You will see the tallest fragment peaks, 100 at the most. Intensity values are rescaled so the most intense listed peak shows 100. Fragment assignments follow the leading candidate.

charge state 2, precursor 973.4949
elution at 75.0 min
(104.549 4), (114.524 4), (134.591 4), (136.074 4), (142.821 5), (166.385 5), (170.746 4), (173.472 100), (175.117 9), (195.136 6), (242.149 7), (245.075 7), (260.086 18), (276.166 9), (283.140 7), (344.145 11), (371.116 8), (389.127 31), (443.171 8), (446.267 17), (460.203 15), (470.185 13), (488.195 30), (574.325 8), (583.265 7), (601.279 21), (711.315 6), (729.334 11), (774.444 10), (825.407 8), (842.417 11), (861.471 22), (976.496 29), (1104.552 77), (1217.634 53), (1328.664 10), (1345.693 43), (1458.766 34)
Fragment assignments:
175.117: y1 +R
276.166: y2 +T
446.267: y4 +GL
574.325: y5 +Q
774.444: y7 +SL
861.471: y8 +S
976.496: y9 +D
1104.552: y10 +Q
1217.634: y11 +I
1345.693: y12 +Q
1458.766: y13 +L
260.086: b3 +SGD
389.127: b4 +E
488.195: b5 +V
601.279: b6 +L
729.334: b7 +Q
842.417: b8 +I
1328.664: y12-NH3
371.116: b4-H2O
470.185: b5-H2O
583.265: b6-H2O
460.203: a5
242.149: int(LQ)
245.075: int(DE)
344.145: int(DEV)
Suggested sequence: SGDEVLQIQDSSLQGLTR
P(correct): 99%
Mods: none
Chemical formula: C80H136N24O32
Monoisotopic mass: 1944.9752 Da
Matched intensity: 76%
Backbone bonds with an ion: 13 of 17
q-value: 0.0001

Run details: Biological source: Labeo rohita. Sample details: material: intestine tissue; treatment: vehicle (PBS injection); time: 48 hours post infection. The digestion used trypsin. The mass spectrometer used was Orbitrap Fusion, with HCD as the fragmentation method.